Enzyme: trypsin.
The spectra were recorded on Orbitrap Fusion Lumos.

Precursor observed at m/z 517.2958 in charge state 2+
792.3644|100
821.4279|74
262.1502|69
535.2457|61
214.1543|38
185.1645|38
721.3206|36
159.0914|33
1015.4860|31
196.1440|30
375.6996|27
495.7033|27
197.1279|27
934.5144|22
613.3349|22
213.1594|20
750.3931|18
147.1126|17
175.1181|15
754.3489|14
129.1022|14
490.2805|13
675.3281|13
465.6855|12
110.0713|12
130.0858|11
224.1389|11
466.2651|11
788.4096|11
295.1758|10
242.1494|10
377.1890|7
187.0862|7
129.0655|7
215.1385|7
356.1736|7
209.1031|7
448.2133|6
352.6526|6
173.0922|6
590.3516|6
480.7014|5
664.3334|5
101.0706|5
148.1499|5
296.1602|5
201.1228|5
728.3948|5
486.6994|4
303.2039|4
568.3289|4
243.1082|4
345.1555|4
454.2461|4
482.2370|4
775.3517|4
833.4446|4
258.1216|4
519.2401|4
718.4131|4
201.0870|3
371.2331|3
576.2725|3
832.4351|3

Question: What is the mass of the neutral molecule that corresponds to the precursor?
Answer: 1032.577 Da. Working: subtract the proton mass 1.00728 from the m/z, then multiply by 2.

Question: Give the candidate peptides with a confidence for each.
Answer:
1) VLAHFYGVK (confidence 0.99)

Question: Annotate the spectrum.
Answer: 147.1126 y1, 303.2039 y3, 466.2651 y4, 613.3349 y5, 750.3931 y6, 375.6996 y6 2+, 821.4279 y7, 934.5144 y8, 213.1594 b2, 568.3289 b5, 788.4096 b7, 129.1022 y1-H2O, 130.0858 y1-NH3, 185.1645 a2, 356.1736 int. AHF, 110.0713 imm. H

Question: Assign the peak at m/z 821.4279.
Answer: Peak m/z 821.4279 -> y7: the last 7 residues (AHFYGVK), charge 1+.

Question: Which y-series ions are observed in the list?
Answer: y1, y3, y4, y5, y6, y7 and y8.